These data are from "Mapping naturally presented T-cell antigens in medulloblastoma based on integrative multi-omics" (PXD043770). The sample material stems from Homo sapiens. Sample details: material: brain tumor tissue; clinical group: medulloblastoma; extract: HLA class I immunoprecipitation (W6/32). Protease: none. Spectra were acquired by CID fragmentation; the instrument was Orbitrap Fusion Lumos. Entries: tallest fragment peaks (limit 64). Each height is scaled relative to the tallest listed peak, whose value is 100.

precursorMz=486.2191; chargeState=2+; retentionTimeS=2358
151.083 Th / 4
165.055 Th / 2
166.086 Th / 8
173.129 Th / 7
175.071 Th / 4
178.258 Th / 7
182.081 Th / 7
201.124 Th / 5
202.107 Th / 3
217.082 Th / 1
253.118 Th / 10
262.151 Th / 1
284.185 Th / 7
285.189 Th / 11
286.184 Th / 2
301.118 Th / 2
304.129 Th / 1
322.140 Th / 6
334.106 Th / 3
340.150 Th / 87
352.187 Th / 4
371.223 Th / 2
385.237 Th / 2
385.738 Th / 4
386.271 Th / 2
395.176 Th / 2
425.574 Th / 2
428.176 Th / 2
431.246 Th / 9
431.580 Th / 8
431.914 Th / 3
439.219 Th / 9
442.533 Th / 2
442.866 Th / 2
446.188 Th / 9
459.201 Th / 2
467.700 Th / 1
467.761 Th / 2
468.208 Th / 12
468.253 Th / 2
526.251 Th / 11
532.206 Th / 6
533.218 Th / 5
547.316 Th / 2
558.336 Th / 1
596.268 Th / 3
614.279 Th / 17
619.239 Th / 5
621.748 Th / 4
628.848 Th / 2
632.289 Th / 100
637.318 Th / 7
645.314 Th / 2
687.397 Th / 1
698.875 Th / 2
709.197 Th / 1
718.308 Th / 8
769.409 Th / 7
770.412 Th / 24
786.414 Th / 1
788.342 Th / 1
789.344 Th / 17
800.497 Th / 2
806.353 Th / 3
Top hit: SETQSVSSF (99%)
PTMs: none | Chemical formula: C40H62N10O18 | Monoisotopic mass: 970.4244 Da | Share of listed intensity explained: 56% | Cleavages seen: 6 of 8 | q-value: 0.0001 | Precursor neutral mass: 970.424 Da
Identified fragments: 166.086 (y1); 175.071 (internal SS); 217.082 (b2); 253.118 (y2); 322.140 (y3-H2O); 340.150 (y3); 428.176 (b4-H2O); 439.219 (y4); 446.188 (b4); 526.251 (y5); 533.218 (b5); 614.279 (b6-H2O); 632.289 (b6); 788.342 (b8-H2O); 806.353 (b8)